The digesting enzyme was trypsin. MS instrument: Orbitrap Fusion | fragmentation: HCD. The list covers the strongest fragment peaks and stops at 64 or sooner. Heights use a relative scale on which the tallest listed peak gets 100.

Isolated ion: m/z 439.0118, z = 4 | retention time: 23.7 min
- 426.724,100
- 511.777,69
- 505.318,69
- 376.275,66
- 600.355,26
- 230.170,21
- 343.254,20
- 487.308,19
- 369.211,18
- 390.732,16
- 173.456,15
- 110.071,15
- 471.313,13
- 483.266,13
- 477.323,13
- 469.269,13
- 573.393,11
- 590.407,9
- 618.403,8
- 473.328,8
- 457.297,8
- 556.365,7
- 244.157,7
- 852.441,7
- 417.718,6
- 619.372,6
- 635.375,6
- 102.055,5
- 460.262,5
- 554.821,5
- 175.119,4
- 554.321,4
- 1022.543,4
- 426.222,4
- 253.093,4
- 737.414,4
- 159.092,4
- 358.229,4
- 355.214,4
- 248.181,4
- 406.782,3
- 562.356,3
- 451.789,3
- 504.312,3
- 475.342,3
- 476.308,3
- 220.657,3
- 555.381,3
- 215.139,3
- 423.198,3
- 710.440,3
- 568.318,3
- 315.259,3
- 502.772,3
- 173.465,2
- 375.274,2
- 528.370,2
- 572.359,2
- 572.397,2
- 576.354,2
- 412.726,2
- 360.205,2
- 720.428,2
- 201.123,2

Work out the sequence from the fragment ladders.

The precursor at m/z 439.0118, charge 4+, has a neutral mass of 1752.018 Da.

y series | from C-terminus | start H2O + H+ (19.018):
y1 376.275: +357.257 = K(+229.16)
y2 505.318: +129.043 = E
y3 618.403: +113.085 = L/I
Mass difference, last y ion to MH+: 1134.62 = an unresolved gap

b ladder, starting at 1.007 for a proton, read from the N-terminus:
b1 358.229: +357.222 = Q with the terminal +229.16
b2 471.313: +113.084 = L/I
b3 600.355: +129.042 = E
b4 737.414: +137.059 = H
b5 852.441: +115.027 = D
b7 1022.543: +170.102 = maybe A + V, or G + L/I; order not shown

Between the cleavages of b 1022.543 and y 618.403, by the precursor mass: 113.09 = L/I

Sequence with mass gaps: [+229.1629]-QLEHD[gap 170.102]LLEK[+229.1629]. L is written for L/I.

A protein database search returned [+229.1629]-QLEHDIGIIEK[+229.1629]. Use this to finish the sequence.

IG weighs 170.106, for the gap of 170.102.
Whole peptide: calculated 1752.019 Da, measured 1752.018.

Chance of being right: 0.99
Peaks accounted for: 102.055 (E immonium) | 110.071 (H immonium) | 230.170 (tag ion) | 244.157 (y(2)-18^2+) | 253.093 (HD internal) | 358.229 (b(1)) | 360.205 (b(4)-18^2+) | 369.211 (b(4)^2+) | 376.275 (y(1)) | 417.718 (b(5)-18^2+) | 423.198 (HDIG internal) | 426.724 (b(5)^2+) | 471.313 (b(2)) | 483.266 (b(6)^2+) | 487.308 (y(2)-18) | 502.772 (b(7)-18^2+) | 505.318 (y(2)) | 511.777 (b(7)^2+) | 568.318 (b(8)^2+) | 572.359 (a(3)) | 600.355 (b(3)) | 618.403 (y(3)) | 737.414 (b(4)) | 852.441 (b(5)) | 1022.543 (b(7))